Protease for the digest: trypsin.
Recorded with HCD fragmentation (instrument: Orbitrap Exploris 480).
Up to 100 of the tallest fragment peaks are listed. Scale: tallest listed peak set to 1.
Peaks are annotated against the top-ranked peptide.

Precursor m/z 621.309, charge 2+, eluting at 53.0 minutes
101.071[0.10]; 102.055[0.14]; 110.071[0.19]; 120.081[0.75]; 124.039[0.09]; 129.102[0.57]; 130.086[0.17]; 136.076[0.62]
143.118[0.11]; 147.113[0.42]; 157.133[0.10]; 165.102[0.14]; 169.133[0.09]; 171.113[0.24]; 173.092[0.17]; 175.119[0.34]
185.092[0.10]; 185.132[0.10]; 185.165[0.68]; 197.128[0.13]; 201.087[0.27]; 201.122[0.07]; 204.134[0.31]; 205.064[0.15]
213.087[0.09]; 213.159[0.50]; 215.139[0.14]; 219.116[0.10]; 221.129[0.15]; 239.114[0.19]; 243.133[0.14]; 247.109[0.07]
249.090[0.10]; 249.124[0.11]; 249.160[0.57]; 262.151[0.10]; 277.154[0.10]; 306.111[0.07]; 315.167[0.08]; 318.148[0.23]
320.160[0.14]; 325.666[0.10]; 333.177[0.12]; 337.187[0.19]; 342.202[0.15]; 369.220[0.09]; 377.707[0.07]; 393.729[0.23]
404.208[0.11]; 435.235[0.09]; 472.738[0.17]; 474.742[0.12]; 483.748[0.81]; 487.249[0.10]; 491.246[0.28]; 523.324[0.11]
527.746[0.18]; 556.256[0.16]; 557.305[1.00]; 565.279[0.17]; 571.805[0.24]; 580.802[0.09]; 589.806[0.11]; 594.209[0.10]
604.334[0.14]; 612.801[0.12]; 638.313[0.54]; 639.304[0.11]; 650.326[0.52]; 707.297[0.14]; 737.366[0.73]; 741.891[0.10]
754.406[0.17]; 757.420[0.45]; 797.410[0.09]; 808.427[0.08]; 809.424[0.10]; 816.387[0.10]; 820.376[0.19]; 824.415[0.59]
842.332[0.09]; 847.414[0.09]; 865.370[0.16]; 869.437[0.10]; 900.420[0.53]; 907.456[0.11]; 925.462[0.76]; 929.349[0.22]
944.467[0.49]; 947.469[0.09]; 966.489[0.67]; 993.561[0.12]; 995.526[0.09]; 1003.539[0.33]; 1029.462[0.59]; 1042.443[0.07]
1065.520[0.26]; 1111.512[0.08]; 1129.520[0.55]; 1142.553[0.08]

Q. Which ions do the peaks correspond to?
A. 175.119 y1; 650.326 y6; 325.666 y6 2+; 900.420 y8; 1029.462 y9; 1142.553 y10; 213.159 b2; 342.202 b3; 847.414 b8; 185.165 a2; 612.801 precursor-NH3 2+; 102.055 Imm-E; 136.076 Imm-Y

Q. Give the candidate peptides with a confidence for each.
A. {"VLEYSPSAGYR": "very strong"}
Probably mixed in: IGM[Oxidation]TSVFSAEGK (2+, m/z 621.80): 147.113 y1; 171.113 b2; 204.134 y2; 318.148 b3; 333.177 y3; 491.246 y5; 638.313 y6; 824.415 y8; 925.462 y9; 1129.520 y11